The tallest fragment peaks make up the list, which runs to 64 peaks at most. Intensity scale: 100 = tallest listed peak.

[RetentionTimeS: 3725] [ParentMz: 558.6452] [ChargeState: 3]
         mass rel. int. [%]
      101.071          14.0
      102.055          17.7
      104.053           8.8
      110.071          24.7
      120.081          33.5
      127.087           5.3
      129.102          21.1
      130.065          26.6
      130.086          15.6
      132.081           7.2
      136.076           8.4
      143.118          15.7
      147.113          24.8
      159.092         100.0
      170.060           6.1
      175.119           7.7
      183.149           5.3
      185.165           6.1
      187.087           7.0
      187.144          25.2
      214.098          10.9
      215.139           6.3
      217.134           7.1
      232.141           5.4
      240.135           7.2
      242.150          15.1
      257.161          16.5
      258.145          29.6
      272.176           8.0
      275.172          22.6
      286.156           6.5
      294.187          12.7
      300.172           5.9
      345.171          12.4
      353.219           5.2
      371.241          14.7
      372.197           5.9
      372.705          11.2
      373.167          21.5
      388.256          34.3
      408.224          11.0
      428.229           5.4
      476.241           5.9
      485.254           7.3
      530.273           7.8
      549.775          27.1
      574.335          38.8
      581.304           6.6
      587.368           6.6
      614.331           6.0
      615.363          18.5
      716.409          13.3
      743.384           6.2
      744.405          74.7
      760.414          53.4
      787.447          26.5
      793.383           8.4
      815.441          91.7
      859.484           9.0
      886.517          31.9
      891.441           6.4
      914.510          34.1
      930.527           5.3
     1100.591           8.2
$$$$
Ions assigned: 147.113 [y1 +K], 275.172 [y2 +Q], 388.256 [y3 +L], 574.335 [y4 +W], 760.414 [y5 +W], 859.484 [y6 +V], 930.527 [y7 +A], 215.139 [b2 +TL], 371.241 [b3 +R], 615.363 [b5 +PF], 744.405 [b6 +E], 372.705 [b6^2], 815.441 [b7 +A], 408.224 [b7^2], 914.510 [b8 +V], 1100.591 [b9 +W], 129.102 [y1-18], 130.086 [y1-17], 257.161 [y2-18], 258.145 [y2-17], 743.384 [y5-17], 372.197 [y5-17^2], 187.144 [a2], 587.368 [a5], 716.409 [a6], 787.447 [a7], 886.517 [a8], 242.150 [internal-LQ], 272.176 [internal-WL-28], 286.156 [internal-VW], 300.172 [internal-WL], 345.171 [internal-WW-28], 373.167 [internal-WW], 428.229 [internal-WLQ], 530.273 [internal-RPFE], 101.071 [immonium Q], 102.055 [immonium E], 120.081 [immonium F], 159.092 [immonium W]
Candidate peptides:
#1 TLRPFEAVWWLQK (99%)
Mods: none | Molecular formula: C82H120N20O18 | Theoretical neutral mass: 1672.9089 Da | Mass error: +2.9 ppm | Bond coverage: 10 of 12 | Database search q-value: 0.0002 | Order taken from the database: T1-L2, P4-F5

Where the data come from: Protease for the digest: trypsin. Tandem mass spectra were obtained by HCD.